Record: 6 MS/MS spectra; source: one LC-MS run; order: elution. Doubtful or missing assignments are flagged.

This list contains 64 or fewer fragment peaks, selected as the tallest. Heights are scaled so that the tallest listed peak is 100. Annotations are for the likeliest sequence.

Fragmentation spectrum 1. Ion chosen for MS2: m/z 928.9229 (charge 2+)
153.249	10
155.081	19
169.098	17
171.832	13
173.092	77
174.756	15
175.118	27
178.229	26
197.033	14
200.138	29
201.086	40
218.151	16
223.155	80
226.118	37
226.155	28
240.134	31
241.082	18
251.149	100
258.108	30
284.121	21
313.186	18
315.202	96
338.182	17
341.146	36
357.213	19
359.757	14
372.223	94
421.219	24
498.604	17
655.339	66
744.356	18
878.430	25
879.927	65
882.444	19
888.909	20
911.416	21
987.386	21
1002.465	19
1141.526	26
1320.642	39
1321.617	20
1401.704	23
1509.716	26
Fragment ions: y2 = 218.151, y3 = 315.202, y6 = 655.339, b2 = 251.149, b3 = 338.182, y2-H2O = 200.138, y13-H3PO4 = 1320.642, b4-H2O = 421.219, b9-H3PO4 = 878.430, a2 = 223.155, prec-H3PO4++ = 879.927, int. DPA = 284.121, int. PQD = 341.146
Peptide matches:
1. HLSTPSSVS(ph)PEPQDPAK (0.45)
2. HLSTPSS(ph)VSPEPQDPAK (0.25)
3. HLSTPS(ph)SVSPEPQDPAK (0.10)
4. HLST(ph)PSSVSPEPQDPAK (0.10)
Organism: Mus musculus | Measured neutral mass: 1855.831 Da

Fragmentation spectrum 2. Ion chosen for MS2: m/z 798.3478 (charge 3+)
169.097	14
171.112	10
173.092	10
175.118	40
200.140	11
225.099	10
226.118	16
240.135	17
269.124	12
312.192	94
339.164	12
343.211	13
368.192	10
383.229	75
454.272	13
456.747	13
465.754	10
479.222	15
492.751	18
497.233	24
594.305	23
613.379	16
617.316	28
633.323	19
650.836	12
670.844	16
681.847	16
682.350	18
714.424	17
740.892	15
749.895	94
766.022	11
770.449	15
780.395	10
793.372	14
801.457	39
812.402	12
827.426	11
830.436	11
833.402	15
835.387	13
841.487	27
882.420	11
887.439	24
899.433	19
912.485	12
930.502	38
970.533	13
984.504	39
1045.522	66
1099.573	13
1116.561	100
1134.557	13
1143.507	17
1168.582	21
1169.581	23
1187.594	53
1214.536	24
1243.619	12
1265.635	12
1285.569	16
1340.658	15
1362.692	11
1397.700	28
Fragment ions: y1 = 175.118, y6 = 617.316, y9 = 830.436, y10 = 887.439, y11 = 984.504, y11++ = 492.751, y13 = 1168.582, y14 = 1265.635, y14++ = 633.323, y15 = 1362.692, y15++ = 681.847, b4-H3PO4 = 339.164, b6-H3PO4 = 497.233, y15++ M+1 = 682.350, y13 M+1 = 1169.581
Peptide matches:
1. AS(ph)PTGTPGTT(ph)PPPSPGGGVGGAAWR (0.35)
2. ASPTGT(ph)PGTT(ph)PPPSPGGGVGGAAWR (0.25)
3. AS(ph)PTGTPGT(ph)TPPPSPGGGVGGAAWR (0.10)
4. ASPTGT(ph)PGT(ph)TPPPSPGGGVGGAAWR (0.05)
5. anything else (0.25)
Measured neutral mass: 2392.022 Da

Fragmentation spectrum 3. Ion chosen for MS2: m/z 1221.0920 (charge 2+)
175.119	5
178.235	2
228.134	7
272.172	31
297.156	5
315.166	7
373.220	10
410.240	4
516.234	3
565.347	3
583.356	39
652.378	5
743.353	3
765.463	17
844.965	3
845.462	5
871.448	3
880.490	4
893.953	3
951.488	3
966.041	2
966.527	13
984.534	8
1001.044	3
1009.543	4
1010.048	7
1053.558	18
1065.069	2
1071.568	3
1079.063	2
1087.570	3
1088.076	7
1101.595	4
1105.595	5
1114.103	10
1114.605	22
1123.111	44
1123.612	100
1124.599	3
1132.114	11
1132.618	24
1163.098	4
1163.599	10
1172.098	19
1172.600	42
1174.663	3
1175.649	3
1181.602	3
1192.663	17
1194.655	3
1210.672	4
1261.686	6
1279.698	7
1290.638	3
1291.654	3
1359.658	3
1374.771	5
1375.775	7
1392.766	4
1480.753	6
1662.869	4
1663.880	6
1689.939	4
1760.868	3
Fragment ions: y1 = 175.119, y2 = 272.172, y3 = 373.220, y5 = 583.356, y11 = 1290.638, b2 = 228.134, b3 = 315.166, b7 = 743.353, b8 = 871.448, b9 = 984.534, y5-H2O = 565.347, y6-H3PO4 = 652.378, y7-H3PO4 = 765.463, y8-H3PO4 = 880.490, y11-H3PO4 = 1192.663, y16-H3PO4++ = 893.953, b3-H2O = 297.156, b4-H2O = 410.240, b9-H2O = 966.527, b10-H3PO4 = 1053.558, b12-NH3 = 1359.658, b14-H3PO4 = 1480.753, prec-H3PO4++ = 1172.098, prec-H3PO4++ M+1 = 1172.600
Peptide matches:
1. VQSLEGEKLS(ph)PKSDIS(ph)PLTPR (0.98)
Calculated mass: 2440.1652 Da | Error: +1.7 ppm | Organism: Mus musculus | Measured neutral mass: 2440.169 Da

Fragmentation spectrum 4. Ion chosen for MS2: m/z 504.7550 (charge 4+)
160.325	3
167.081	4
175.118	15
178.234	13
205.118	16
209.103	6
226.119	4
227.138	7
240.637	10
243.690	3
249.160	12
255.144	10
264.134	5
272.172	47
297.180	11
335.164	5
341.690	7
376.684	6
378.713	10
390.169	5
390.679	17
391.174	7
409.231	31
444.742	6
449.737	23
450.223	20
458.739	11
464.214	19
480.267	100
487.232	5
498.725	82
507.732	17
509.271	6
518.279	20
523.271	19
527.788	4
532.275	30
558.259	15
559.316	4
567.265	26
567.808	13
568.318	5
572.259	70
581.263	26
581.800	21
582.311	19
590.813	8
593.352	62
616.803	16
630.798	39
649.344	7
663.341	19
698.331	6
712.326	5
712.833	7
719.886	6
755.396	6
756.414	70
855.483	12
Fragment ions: y1 = 175.118, y2 = 272.172, y3 = 409.231, y3++ = 205.118, y4 = 480.267, y4++ = 240.637, y5 = 593.352, y5++ = 297.180, y6 = 756.414, y6++ = 378.713, y7 = 855.483, b6++ = 390.679, b7++ = 464.214, b8++ = 507.732, b9++ = 581.263, b10++ = 630.798, b11++ = 712.326, y2-NH3 = 255.144, b4-H3PO4++ = 227.138, b6-H3PO4++ = 341.690, b8-H3PO4++ = 458.739, b8-H2O++ = 498.725, b9-H3PO4++ = 532.275, b9-H2O++ = 572.259, b11-H3PO4++ = 663.341, b12-H3PO4++ = 719.886, b13-H3PO4++ = 755.396, int. AH = 209.103, b11++ M+1 = 712.833
Peptide matches:
1. RRAS(ph)TQFSFVYLAHPR (0.90)
2. RRAST(ph)QFSFVYLAHPR (0.10)
Calculated mass: 2014.9891 Da | Error: +0.9 ppm | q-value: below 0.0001 | Organism: Mus musculus | Measured neutral mass: 2014.991 Da

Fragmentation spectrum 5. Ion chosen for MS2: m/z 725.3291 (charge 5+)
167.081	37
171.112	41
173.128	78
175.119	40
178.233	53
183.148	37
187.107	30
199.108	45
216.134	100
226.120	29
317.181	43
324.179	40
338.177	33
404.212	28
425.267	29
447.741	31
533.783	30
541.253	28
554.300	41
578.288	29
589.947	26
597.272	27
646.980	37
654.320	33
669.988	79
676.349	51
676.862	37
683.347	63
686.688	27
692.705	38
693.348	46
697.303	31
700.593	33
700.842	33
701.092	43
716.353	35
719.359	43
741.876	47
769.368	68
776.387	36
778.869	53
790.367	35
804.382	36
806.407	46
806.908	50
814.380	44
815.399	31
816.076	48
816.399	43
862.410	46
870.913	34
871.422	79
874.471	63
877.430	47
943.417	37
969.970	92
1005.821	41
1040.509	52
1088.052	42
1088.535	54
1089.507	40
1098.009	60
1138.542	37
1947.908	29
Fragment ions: y1 = 175.119, y3 = 425.267, y4 = 554.300, y5 = 683.347, y6 = 814.380, y7 = 943.417, y12++ = 741.876, y13++ = 806.407, y14++ = 870.913, y16++ = 969.970, y16+++ = 646.980, b2 = 216.134, b3 = 317.181, b10 = 1089.507, y14-NH3++ = 862.410, b2-NH3 = 199.108, b9-H3PO4++ = 447.741, y13++ M+1 = 806.908
Peptide matches:
1. SKTPPS(ph)NLSPIEDAS(ph)PTEELRQAAEMEELHR (0.40)
2. SKTPPSNLS(ph)PIEDAS(ph)PTEELRQAAEMEELHR (0.30)
3. SKTPPS(ph)NLS(ph)PIEDASPTEELRQAAEMEELHR (0.20)
4. anything else (0.10)
Organism: Mus musculus | Measured neutral mass: 3621.609 Da

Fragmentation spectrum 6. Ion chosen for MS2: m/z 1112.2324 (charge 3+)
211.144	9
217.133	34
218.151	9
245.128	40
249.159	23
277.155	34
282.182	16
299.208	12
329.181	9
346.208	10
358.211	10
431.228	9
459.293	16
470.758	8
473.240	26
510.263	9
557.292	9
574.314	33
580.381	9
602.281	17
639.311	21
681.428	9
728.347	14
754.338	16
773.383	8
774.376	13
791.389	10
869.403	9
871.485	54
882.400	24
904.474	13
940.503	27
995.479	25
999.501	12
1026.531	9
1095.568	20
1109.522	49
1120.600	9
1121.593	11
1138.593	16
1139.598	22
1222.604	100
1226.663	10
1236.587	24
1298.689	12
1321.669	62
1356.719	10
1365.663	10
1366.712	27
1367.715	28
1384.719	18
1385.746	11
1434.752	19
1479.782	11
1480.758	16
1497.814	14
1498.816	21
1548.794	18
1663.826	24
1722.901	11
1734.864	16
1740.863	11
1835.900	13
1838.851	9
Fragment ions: y2 = 218.151, y3 = 346.208, y4 = 459.293, y5 = 574.314, y8 = 871.485, y11 = 1236.587, b3 = 299.208, b6 = 580.381, b7 = 681.428, b11++ = 557.292, b12 = 1226.663, b14 = 1384.719, b15 = 1497.814, y3-NH3 = 329.181, y9-H3PO4 = 940.503, y9-H3PO4++ = 470.758, b2-NH3 = 211.144, b3-NH3 = 282.182, b11-H2O = 1095.568, b14-H2O = 1366.712, b14-NH3 = 1367.715, int. IPF = 358.211, int. PFID = 473.240, int. PFIDE = 602.281, b15 M+1 = 1498.816
Peptide matches:
1. KVAPLATTEDSLASIPFIDEPTS(ph)PSIDLQAK (0.99)
Calculated mass: 3333.6633 Da | Error: +3.6 ppm | Organism: Mus musculus | Measured neutral mass: 3333.675 Da
Probable co-eluting peptide: IYLTADNLVLNLQDESFTR (2+), giving b2 = 277.155, y4 = 510.263, y5 = 639.311, y6 = 754.338, b7 = 791.389, b8 = 904.474, y8 = 995.479, y9 = 1109.522, y10 = 1222.604, y11 = 1321.669, y12 = 1434.752, y13 = 1548.794, y14 = 1663.826, y15 = 1734.864, y16 = 1835.900

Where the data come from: The sample originates from Mus musculus. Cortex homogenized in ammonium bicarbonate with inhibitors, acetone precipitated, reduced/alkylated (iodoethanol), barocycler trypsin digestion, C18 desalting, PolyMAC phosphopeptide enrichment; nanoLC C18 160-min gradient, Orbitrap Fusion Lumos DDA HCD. Conditions of this sample: strain: C57; material: sensorimotor cortex homogenate; treatment: alpha-synuclein preformed fibrils; time: 3 months post-injection; extract: phosphopeptide enrichment (PolyMAC). The digestion used trypsin. Fragmentation by HCD; spectra measured on Orbitrap Fusion Lumos.